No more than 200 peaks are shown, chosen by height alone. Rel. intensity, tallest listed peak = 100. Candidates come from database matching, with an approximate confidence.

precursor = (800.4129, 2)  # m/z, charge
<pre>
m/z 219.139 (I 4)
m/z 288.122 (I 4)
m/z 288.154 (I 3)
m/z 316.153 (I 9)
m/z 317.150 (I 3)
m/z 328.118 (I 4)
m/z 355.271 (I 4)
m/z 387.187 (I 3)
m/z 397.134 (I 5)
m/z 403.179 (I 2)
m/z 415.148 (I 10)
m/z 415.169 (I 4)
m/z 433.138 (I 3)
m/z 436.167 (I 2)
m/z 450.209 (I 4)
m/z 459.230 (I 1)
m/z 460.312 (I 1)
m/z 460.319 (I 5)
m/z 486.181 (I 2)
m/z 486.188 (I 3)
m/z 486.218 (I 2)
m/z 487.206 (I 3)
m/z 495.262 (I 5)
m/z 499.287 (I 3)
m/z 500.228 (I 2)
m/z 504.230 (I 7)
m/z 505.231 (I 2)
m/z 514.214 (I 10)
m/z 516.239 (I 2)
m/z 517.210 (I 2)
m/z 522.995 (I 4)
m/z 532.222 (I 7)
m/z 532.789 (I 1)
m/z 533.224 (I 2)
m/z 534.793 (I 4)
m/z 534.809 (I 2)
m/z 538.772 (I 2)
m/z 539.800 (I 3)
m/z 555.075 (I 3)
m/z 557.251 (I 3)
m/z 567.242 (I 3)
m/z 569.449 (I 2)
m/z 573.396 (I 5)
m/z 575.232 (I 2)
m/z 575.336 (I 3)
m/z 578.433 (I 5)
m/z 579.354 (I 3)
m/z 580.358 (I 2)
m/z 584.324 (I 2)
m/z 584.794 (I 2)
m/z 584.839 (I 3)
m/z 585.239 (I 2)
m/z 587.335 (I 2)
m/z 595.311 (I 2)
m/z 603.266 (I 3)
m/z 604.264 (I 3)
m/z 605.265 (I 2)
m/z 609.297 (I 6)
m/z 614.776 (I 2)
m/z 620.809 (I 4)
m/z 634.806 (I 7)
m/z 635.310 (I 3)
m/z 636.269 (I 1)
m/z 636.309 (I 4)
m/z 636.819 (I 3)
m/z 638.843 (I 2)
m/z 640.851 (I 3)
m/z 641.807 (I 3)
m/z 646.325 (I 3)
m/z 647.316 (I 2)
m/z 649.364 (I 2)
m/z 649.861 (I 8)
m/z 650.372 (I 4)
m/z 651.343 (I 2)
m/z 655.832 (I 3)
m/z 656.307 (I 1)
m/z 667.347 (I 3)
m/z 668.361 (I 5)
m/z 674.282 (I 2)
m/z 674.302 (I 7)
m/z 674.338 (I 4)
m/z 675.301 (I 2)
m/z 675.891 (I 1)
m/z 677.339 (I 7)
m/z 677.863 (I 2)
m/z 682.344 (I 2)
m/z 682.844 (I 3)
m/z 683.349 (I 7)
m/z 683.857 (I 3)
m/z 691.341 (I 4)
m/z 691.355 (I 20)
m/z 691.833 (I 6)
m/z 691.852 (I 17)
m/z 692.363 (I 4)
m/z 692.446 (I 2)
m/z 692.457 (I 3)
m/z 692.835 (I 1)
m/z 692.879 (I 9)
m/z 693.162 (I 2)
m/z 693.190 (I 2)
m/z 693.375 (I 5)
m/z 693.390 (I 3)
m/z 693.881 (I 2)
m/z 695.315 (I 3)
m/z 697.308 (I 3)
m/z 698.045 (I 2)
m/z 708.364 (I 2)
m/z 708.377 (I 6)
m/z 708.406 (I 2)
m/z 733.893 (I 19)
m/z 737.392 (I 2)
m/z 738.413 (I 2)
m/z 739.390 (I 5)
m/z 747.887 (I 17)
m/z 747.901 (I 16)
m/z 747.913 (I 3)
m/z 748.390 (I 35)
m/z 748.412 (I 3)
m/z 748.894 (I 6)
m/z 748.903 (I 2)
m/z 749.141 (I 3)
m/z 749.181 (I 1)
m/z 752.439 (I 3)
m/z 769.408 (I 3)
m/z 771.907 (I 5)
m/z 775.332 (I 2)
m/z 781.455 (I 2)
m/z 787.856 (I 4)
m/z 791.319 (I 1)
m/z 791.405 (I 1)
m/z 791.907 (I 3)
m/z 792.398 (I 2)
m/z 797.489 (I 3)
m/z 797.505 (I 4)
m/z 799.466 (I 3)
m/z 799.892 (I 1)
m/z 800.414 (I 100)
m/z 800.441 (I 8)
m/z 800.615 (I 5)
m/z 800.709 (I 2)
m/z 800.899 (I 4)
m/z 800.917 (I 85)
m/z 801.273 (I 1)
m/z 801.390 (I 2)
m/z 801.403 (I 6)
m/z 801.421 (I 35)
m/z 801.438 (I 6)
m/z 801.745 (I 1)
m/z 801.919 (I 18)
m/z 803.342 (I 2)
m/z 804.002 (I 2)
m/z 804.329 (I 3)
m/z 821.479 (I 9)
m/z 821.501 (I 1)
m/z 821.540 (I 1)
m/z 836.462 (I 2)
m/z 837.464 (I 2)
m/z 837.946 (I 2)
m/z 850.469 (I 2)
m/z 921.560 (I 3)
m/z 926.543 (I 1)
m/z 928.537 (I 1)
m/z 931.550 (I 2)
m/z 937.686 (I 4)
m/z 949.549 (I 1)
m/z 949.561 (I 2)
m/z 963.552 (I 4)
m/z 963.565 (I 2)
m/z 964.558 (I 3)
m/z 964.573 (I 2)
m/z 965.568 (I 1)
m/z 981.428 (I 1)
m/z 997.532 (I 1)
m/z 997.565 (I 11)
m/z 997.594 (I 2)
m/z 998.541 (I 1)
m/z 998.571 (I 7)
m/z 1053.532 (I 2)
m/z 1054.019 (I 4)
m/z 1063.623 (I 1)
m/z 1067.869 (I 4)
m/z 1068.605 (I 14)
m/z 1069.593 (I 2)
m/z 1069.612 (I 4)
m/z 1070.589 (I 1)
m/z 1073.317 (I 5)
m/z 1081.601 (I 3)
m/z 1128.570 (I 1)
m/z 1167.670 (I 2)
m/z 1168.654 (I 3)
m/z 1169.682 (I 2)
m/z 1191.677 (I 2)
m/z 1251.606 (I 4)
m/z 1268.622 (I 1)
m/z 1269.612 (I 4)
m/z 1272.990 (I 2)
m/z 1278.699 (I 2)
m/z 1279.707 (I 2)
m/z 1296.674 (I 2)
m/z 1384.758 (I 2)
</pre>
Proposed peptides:
#1 SESEVAAESHLKLLS	99%
Elemental formula: C68H114N18O26; Monoisotopic mass: 1598.8152 Da; Mass error: -2.4 ppm; Share of listed intensity explained: 37%; Backbone bonds with an ion: 10 of 14; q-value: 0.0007; Protein match: Protein disulfide-isomerase A5 (Pdia5, Q921X9); Residues: 52-66; Order taken from the database: S1-E4, S9-H10
What each peak is:
y4 460.319
y5 573.396
y7 797.489
y8 926.543
y9 997.565
y9^2 499.287
y10 1068.605
y10^2 534.809
y11 1167.670
b5 532.222
b6 603.266
b7 674.302
b8 803.342
b10^2 514.214
b12 1268.622
b12^2 634.806
b13^2 691.355
b14^2 747.887
y6-18 692.457
y11-18^2 575.336
y12-18 1278.699
y12-17 1279.707
y14-17^2 748.390
b4-18 415.148
b12-17 1251.606
b13-18^2 682.344
b13-17^2 682.844
b14-17^2 739.390
a5 504.230
precursor-18^2 791.405
precursor-17^2 791.907
precursor^2 800.414
int. SEV 316.153
int. LKL 355.271
int. SEVA 387.187
a5 13C 505.231
b5 13C 533.224
b12^2 13C 635.310
b7 13C 675.301
b13^2 13C 691.852
y14-17^2 13C 748.894
y9 13C 998.571
y10 13C 1069.612

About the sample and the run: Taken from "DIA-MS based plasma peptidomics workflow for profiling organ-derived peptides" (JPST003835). Sample from Mus musculus. Experimental condition: material: liver; extract: endogenous peptide extract. Sample preparation did not include digestion with a protease. Acquisition was done on timsTOF HT.